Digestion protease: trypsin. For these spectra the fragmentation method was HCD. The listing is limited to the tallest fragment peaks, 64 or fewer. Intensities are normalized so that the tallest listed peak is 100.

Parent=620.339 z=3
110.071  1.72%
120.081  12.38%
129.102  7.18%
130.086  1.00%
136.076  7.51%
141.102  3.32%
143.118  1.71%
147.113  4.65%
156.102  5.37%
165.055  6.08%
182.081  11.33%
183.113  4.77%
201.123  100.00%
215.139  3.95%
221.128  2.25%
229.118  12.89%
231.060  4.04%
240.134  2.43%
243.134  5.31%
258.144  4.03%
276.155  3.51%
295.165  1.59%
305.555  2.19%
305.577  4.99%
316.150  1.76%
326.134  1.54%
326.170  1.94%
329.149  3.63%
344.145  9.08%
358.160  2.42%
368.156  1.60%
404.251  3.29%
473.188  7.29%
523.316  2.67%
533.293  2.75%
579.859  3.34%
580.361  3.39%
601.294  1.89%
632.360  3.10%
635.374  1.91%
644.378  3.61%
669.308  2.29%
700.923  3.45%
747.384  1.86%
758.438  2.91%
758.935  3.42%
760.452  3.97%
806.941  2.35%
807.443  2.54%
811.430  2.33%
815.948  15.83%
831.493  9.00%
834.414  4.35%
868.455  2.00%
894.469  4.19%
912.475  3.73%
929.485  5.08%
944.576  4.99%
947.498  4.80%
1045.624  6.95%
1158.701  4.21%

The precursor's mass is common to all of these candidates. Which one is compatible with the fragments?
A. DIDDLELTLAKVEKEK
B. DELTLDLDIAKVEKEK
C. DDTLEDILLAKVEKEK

The answer is DIDDLELTLAKVEKEK, option A.

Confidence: 0.99
Matched peaks: y1 at 147.113; y2 at 276.155; y3 at 404.251; y4 at 533.293; y5 at 632.360; y6 at 760.452; y7 at 831.493; y8 at 944.576; y9 at 1045.624; y9 2+ at 523.316; y10 at 1158.701; y10 2+ at 579.859; y11 2+ at 644.378; y12 2+ at 700.923; y13 2+ at 758.438; y14 2+ at 815.948; b2 at 229.118; b3 at 344.145; y1-H2O at 129.102; y1-NH3 at 130.086; y2-H2O at 258.144; y11-H2O 2+ at 635.374; y14-H2O 2+ at 806.941; y14-NH3 2+ at 807.443; b3-H2O at 326.134; a2 at 201.123; a3 at 316.150; internal-LT at 215.139; internal-DD at 231.060; internal-LE at 243.134; internal-DLE at 358.160; internal-DDLE at 473.188; y10 2+ 13C at 580.361; y13 2+ 13C at 758.935